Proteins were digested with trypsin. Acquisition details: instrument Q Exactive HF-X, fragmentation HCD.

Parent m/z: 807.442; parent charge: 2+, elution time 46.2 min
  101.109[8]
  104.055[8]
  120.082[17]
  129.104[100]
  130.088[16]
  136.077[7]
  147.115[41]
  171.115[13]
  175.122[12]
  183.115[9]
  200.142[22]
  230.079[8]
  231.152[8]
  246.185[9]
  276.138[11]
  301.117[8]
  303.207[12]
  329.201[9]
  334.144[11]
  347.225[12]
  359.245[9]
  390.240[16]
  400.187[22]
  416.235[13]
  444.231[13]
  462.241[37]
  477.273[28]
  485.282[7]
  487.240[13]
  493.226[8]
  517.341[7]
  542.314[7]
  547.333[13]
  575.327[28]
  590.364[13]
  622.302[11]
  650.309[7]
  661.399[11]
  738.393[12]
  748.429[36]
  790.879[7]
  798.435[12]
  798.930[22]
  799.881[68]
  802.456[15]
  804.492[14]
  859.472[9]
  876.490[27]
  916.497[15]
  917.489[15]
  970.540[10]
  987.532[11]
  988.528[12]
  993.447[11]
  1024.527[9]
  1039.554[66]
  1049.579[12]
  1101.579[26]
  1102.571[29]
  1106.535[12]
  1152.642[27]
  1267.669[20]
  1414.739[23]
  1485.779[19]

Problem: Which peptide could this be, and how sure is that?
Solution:
1) KAFDIYQSALSSGVK (confidence 0.99)

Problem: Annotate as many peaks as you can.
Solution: 101.109 [a1+]; 120.082 [imm(F)]; 129.104 [y1-H2O+]; 130.088 [y1-NH3+]; 136.077 [imm(Y)]; 147.115 [y1+]; 183.115 [b2-NH3+]; 200.142 [b2+]; 246.185 [y2+]; 303.207 [y3+]; 329.201 [b3-H2O+]; 334.144 [int. AFD]; 390.240 [y4+]; 444.231 [b4-H2O+]; 462.241 [b4+]; 477.273 [y5+]; 547.333 [a5+]; 575.327 [b5+]; 590.364 [y6+]; 661.399 [y7+]; 738.393 [b6+]; 748.429 [y8+]; 798.435 [precursor-H2O++]; 798.930 [precursor-NH3++]; 876.490 [y9+]; 1024.527 [b9+]; 1039.554 [y10+]; 1152.642 [y11+]; 1267.669 [y12+]; 1414.739 [y13+]; 1485.779 [y14+]